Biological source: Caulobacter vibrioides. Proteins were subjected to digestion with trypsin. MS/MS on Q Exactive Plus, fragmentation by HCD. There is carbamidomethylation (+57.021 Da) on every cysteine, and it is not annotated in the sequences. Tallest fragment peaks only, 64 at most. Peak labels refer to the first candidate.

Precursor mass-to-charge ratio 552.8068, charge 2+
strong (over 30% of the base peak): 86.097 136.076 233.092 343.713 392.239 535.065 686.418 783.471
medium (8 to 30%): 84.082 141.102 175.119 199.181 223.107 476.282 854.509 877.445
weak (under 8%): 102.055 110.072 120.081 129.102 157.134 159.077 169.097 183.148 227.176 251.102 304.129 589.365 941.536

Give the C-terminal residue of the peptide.
Arginine (R).

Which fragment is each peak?
y7^2 (392.24); imm. Y (136.08); imm. L/I (86.10); y6 (686.42); b2-18 (233.09); y7 (783.47); y6^2 (343.71); a2 (223.11); y4 (476.28); y1 (175.12); int. AP-28 (141.10); y8 (854.51); b3-18 (304.13); y9 (941.54); b2 (251.10); int. AP (169.10); y5 (589.37); int. SA (159.08)

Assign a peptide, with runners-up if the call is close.
YSAPPLTTVR (confidence 99%)

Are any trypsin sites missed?
No site was missed.

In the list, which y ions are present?
y1, y4, y5, y6, y7, y8 and y9.